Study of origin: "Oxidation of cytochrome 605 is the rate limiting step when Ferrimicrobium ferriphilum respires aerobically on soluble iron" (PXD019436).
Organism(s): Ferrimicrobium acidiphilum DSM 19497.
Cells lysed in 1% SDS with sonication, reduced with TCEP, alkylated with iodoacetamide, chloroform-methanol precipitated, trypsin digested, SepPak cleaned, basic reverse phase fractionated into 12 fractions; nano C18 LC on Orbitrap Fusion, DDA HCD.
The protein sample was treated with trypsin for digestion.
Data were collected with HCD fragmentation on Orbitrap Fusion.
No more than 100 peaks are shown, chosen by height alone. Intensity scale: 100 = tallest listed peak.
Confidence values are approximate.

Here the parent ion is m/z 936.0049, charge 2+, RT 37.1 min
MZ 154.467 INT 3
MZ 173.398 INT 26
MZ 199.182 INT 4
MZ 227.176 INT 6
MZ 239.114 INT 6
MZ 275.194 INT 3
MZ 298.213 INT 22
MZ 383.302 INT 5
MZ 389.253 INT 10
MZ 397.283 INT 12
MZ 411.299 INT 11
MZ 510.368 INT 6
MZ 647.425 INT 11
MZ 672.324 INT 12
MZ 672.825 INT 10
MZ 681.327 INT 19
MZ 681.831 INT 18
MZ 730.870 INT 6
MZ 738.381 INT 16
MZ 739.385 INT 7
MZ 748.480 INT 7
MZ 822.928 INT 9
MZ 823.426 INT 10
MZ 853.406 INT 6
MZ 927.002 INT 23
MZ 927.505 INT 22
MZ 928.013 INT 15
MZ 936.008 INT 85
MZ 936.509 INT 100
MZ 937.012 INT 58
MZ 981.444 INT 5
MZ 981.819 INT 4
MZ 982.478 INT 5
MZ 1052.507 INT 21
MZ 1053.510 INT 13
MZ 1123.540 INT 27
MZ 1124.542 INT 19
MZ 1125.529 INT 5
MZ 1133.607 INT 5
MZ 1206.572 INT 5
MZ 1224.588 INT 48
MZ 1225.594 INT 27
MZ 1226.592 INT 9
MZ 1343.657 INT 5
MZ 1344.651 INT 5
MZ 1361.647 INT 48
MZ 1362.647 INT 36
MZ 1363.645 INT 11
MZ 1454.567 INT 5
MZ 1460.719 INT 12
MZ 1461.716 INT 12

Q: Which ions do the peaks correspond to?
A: y3 (389.253) | y6 (738.381) | y7 (853.406) | y9 (1052.507) | y10 (1123.540) | y11 (1224.588) | y12 (1361.647) | y12²⁺ (681.327) | y13 (1460.719) | y13²⁺ (730.870) | y15²⁺ (822.928) | b2 (227.176) | b3 (298.213) | b4 (411.299) | b5 (510.368) | b6 (647.425) | b7 (748.480) | y11-H2O (1206.572) | y12-H2O²⁺ (672.324) | a2 (199.182) | a4 (383.302) | precursor-H2O²⁺ (927.002) | precursor²⁺ (936.008) | internal HT (239.114) | internal LALV (397.283) | y12-H2O²⁺ isotope (672.825) | y12²⁺ isotope (681.831) | y6 isotope (739.385) | y15²⁺ isotope (823.426) | precursor-H2O²⁺ isotope (927.505) | precursor-H2O²⁺ 2nd isotope (928.013) | precursor²⁺ isotope (936.509) | precursor²⁺ 2nd isotope (937.012) | y9 isotope (1053.510) | y10 isotope (1124.542) | y11 isotope (1225.594) | y11 2nd isotope (1226.592) | y12 isotope (1362.647) | y12 2nd isotope (1363.645) | y13 isotope (1461.716)

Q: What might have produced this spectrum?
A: LLALVHTAAQDSFDTLR (99%)

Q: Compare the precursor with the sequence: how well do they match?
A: That is an error of +0.2 ppm, since the calculated m/z is 936.0047.